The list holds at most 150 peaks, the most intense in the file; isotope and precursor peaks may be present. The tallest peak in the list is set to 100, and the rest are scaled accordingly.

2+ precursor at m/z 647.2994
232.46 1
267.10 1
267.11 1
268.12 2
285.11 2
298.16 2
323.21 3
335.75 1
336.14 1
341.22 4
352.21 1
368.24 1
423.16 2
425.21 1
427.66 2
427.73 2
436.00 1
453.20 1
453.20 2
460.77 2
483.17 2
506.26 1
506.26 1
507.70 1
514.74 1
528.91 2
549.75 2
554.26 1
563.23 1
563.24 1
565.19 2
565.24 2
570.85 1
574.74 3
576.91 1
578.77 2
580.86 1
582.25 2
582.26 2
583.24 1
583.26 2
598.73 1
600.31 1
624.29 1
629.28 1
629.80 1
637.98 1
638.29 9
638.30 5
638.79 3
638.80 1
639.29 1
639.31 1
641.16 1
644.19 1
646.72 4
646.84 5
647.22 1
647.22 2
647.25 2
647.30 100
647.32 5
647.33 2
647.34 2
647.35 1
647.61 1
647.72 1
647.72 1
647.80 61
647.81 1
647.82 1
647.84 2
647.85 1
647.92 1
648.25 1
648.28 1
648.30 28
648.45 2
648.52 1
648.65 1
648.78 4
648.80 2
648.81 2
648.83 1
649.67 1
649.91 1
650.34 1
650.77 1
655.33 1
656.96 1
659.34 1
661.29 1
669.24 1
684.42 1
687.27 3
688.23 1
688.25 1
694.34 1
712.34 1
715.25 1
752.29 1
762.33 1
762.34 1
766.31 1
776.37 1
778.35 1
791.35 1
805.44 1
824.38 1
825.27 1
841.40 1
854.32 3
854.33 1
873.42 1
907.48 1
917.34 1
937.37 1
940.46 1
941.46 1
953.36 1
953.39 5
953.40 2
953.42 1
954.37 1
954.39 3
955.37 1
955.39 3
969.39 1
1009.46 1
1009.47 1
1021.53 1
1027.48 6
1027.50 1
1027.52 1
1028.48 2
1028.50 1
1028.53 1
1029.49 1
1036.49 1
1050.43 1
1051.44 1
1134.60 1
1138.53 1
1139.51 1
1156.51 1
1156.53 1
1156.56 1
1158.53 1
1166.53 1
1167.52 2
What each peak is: b2 (267.11), y3-H2O (323.21), y3 (341.22), a4 (425.21), b4 (453.20), a5 (554.26), b9-H2O 2+ (565.24), y9 2+ (578.77), b5 (582.25), precursor-H2O 2+ (638.29), precursor-H2O 2+ 13C (638.79), precursor-H2O 2+ 13C2 (639.29), precursor 2+ (647.30), y5 (712.34), b6 (825.27), y6 (841.40), y7 (940.46), b7 (953.39), y8-H2O (1009.47), y8 (1027.48), y8 13C (1028.48), y8 13C2 (1029.49), b8 (1050.43), b8 13C (1051.44), y9-H2O (1138.53), y9-NH3 (1139.51), y9 (1156.53)
First choice: HESVEY(+79.97)KPPK (firm)
Mods: phosphorylation on Y6 | Chemical formula: C55H85N14O20P | Calculated mass: 1292.5802 Da | Precursor mass error: +3.1 ppm | Matched intensity: 38% | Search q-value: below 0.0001 | From protein: Ubiquitin carboxyl-terminal hydrolase 15 (USP15, Q9Y4E8) | Observed mass: 1292.584 Da

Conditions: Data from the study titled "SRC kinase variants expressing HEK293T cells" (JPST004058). The sample is from Homo sapiens. Recorded for this sample: strain: HEK293T; material: cell lysate; extract: TiO2 phosphopeptide enrichment. Cleaved with trypsin.